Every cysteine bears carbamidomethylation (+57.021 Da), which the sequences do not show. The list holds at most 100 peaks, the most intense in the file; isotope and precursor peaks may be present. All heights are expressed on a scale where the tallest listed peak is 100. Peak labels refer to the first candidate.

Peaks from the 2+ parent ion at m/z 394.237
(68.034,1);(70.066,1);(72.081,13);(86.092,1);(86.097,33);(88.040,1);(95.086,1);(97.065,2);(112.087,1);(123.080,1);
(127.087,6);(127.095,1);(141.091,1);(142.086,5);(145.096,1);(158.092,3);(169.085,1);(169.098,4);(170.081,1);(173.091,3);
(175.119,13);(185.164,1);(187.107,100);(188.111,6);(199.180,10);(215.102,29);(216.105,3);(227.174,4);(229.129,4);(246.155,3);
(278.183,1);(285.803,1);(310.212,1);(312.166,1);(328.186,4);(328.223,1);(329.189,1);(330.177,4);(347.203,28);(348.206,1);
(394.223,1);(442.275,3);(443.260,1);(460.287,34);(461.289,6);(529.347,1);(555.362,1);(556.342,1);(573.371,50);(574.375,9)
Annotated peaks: 72.08 is imm V | 86.10 is imm L/I | 88.04 is a1 | 112.09 is imm R-NH3 | 145.10 is internal-TA-CO | 158.09 is y1-NH3 | 173.09 is internal-TA | 175.12 is y1 | 187.11 is a2 | 188.11 is a2+i | 199.18 is internal-LL-CO | 215.10 is b2 | 216.11 is b2+i | 227.17 is internal-LL | 229.13 is y2-NH3 | 246.16 is y2 | 278.18 is y5-H2O^2 | 310.21 is internal-LLT-H2O | 328.19 is b3 | 328.22 is internal-LLT | 329.19 is b3+i | 330.18 is y3-NH3 | 347.20 is y3 | 348.21 is y3+i | 442.28 is y4-H2O | 443.26 is y4-NH3 | 460.29 is y4 | 461.29 is y4+i | 555.36 is y5-H2O | 556.34 is y5-NH3 | 573.37 is y5 | 574.38 is y5+i
Ranking:
1) DVLLTAR [very strong]
Modified residues: none
Chemical formula: C34H62N10O11
Calculated monoisotopic mass: 786.4600 Da
Bond coverage: 5 of 6
Species: Chlamydomonas reinhardtii
Neutral mass: 786.459 Da

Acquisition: The sample was taken from Chlamydomonas reinhardtii. Enzyme used for proteolysis: trypsin. Instrument for these spectra: Orbitrap Fusion.